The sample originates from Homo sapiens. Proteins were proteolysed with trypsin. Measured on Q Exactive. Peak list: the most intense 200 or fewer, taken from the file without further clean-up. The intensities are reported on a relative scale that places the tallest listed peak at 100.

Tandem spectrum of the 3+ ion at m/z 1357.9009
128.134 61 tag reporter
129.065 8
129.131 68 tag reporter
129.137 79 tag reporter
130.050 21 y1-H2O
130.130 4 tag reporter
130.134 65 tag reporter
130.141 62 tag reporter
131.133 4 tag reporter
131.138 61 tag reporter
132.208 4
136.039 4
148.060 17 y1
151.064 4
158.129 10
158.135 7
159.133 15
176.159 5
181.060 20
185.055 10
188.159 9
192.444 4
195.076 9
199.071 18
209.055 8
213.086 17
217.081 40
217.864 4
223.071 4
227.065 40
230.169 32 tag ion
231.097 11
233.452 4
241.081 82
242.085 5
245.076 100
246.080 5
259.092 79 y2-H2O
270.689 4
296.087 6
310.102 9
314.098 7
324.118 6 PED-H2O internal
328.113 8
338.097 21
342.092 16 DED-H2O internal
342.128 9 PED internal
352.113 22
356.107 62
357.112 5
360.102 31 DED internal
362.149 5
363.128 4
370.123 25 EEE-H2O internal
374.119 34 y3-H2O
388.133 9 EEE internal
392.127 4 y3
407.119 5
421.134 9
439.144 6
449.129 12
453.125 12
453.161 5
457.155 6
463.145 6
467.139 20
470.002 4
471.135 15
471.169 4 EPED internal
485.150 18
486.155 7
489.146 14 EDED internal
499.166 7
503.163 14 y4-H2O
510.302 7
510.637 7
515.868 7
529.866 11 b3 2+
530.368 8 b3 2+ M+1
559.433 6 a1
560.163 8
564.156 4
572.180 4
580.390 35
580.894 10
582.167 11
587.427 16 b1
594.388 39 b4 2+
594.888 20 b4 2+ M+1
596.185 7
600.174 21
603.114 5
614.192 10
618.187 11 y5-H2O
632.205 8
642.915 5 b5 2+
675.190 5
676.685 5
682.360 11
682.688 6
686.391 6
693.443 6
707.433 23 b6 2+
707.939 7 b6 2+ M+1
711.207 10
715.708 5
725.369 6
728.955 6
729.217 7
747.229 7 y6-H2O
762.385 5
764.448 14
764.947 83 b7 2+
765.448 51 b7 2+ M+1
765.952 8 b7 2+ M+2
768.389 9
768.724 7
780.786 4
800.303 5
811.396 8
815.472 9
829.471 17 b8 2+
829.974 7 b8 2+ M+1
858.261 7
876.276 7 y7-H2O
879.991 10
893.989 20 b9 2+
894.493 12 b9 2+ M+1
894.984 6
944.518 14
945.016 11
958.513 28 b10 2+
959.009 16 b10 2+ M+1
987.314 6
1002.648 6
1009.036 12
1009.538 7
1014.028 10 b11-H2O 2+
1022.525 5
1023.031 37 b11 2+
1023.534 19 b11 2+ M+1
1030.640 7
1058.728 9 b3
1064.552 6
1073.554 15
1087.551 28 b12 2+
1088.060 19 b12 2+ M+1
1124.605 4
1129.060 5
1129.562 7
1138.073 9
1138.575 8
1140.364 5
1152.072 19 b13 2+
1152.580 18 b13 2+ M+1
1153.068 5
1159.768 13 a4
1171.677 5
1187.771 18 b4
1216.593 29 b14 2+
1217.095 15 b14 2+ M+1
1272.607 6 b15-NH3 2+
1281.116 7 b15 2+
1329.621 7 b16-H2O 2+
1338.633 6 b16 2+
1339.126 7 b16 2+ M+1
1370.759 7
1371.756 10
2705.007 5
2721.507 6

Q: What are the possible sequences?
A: (+229.16)-K(+229.16)K(+229.16)NEPEDEEEEEEEEDEDEEEEDEDEE
Match probability: 0.99
Other candidates: -

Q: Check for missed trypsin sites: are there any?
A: 2, namely after K1 and K2.